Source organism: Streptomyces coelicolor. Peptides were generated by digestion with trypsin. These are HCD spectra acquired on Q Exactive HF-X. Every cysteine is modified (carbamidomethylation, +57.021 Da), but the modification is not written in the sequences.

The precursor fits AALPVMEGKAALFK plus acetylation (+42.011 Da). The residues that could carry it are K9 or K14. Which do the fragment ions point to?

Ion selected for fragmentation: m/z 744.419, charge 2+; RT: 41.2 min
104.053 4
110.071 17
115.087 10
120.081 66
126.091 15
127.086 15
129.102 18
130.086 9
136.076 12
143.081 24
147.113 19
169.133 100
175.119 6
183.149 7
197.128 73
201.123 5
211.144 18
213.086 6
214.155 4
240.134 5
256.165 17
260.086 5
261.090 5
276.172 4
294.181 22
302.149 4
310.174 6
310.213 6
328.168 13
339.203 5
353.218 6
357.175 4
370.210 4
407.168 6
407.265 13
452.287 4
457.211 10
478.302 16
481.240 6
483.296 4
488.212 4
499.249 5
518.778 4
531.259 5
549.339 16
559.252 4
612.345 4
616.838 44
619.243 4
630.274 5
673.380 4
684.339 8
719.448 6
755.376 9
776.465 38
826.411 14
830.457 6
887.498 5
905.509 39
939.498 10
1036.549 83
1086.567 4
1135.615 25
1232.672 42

The site of modification is K9; the peptide is AALPVMEGK(ac)AALFK. The observation of y1 at 147.113, y2 at 294.181 and y4 at 478.302 is consistent with K9 and inconsistent with K14.

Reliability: 99%
Labelled peaks: imm. M (104.053), a2 (115.087), imm. F (120.081), imm. K(ac)-NH3 (126.091), y1-H2O (129.102), y1-NH3 (130.086), b2 (143.081), y1 (147.113), internal PV-CO (169.133), internal LP-CO (183.149), internal PV (197.128), internal LP (211.144), b3 (256.165), internal ME (261.090), y2-H2O (276.172), y2 (294.181), internal LPV (310.213), internal PVM (328.168), b4 (353.218), internal EGK(ac) (357.175), internal GK(ac)AA (370.210), y3 (407.265), b5 (452.287), internal PVME (457.211), y4 (478.302), y9^2+ (518.778), y5 (549.339), y11^2+ (616.838), y12^2+ (673.380), internal PVMEGK(ac) (684.339), y6 (719.448), y7 (776.465), y8-H2O (887.498), y8 (905.509), b9 (939.498), y9 (1036.549), y10 (1135.615), y11 (1232.672)